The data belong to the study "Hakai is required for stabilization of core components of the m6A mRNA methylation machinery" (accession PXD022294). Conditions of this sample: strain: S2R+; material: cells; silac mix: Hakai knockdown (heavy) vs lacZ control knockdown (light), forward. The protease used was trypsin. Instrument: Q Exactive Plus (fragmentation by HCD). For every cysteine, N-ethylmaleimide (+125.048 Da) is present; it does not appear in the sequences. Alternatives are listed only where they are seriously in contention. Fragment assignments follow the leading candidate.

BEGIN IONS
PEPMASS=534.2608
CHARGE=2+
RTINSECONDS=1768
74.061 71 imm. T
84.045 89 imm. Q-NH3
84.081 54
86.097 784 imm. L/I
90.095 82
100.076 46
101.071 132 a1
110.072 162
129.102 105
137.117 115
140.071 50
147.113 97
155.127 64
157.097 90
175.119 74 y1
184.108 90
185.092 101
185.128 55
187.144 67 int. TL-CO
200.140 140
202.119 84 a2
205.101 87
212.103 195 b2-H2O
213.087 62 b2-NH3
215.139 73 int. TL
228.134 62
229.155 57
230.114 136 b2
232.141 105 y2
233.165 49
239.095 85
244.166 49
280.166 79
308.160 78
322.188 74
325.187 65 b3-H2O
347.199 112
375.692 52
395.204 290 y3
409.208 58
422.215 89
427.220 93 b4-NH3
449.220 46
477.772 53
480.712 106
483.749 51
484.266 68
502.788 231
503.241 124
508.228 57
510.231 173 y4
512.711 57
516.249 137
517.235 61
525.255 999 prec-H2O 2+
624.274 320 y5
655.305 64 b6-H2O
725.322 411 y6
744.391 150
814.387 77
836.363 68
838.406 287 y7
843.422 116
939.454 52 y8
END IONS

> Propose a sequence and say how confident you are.
QTLTNDYGR
Est. probability: 99%